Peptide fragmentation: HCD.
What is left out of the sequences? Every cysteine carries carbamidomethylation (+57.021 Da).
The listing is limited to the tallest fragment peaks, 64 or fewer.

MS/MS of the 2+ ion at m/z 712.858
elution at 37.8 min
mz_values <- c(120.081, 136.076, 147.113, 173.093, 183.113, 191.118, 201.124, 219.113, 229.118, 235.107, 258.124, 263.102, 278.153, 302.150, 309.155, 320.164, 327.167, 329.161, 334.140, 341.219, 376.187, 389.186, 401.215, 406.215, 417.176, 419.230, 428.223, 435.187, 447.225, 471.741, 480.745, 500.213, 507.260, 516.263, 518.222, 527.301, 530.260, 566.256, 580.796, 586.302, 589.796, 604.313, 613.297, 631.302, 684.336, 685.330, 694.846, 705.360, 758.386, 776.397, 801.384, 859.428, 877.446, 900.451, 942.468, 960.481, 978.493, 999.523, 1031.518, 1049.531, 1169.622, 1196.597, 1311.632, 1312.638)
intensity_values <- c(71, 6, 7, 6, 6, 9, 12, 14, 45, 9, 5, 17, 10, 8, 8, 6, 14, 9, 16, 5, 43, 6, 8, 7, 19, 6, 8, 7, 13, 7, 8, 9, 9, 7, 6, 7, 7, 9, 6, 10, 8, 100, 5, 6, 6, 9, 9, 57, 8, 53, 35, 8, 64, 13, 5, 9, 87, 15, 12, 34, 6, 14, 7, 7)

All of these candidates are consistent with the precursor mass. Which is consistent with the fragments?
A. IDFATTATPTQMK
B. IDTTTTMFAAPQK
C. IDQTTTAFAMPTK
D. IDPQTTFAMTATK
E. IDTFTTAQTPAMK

Best fit: A

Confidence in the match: secure
Peak assignments: 147.11 y1 | 278.15 y2 | 406.22 y3 | 507.26 y4 | 604.31 y5 | 705.36 y6 | 776.40 y7 | 877.45 y8 | 978.49 y9 | 1049.53 y10 | 1196.60 y11 | 1311.63 y12 | 229.12 b2 | 376.19 b3 | 447.23 b4 | 389.19 y3-NH3 | 586.30 y5-H2O | 758.39 y7-H2O | 859.43 y8-H2O | 960.48 y9-H2O | 480.75 y9-H2O++ | 1031.52 y10-H2O | 516.26 y10-H2O++ | 589.80 y11-H2O++ | 530.26 b5-H2O | 900.45 b9-H2O | 201.12 a2 | 419.23 a4 | 173.09 internal-AT | 191.12 internal-FA-CO | 219.11 internal-FA | 235.11 internal-DF-CO | 263.10 internal-DF | 309.16 internal-PTQ-H2O | 327.17 internal-PTQ | 334.14 internal-DFA | 435.19 internal-DFAT | 120.08 immonium F | 1312.64 y12 13C